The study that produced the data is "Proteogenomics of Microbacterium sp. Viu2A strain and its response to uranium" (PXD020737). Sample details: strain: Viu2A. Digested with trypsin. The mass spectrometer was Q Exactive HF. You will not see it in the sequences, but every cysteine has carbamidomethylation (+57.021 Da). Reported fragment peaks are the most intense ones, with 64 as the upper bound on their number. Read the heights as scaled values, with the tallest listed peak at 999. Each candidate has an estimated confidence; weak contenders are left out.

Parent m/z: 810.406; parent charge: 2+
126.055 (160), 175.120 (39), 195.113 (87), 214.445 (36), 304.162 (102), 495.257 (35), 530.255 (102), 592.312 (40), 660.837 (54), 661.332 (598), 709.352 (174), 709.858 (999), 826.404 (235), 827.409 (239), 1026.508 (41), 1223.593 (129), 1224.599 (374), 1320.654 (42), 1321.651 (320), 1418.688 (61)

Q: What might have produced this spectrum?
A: TTPPPTAQPQAPEER 99%

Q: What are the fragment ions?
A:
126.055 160 ?
175.120 39 y1
195.113 87 ?
214.445 36 ?
304.162 102 y2
495.257 35 internal PPTAQ
530.255 102 y4
592.312 40 internal PPPTAQ
660.837 54 y12++
661.332 598 ?
709.352 174 y13++
709.858 999 ?
826.404 235 y7
827.409 239 y7 isotope
1026.508 41 ?
1223.593 129 y11
1224.599 374 ?
1320.654 42 y12
1321.651 320 ?
1418.688 61 ?

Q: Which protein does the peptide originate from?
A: SseB family protein (PWF71_04705, A0AAJ5VD23, Microbacterium maritypicum), residues 92 to 106 (not unique: other genes encoding it, 3).

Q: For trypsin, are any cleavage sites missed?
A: No site was missed.

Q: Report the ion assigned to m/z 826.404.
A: m/z 826.404 is assigned as y7, that is, the last 7 residues (PQAPEER), charge 1+.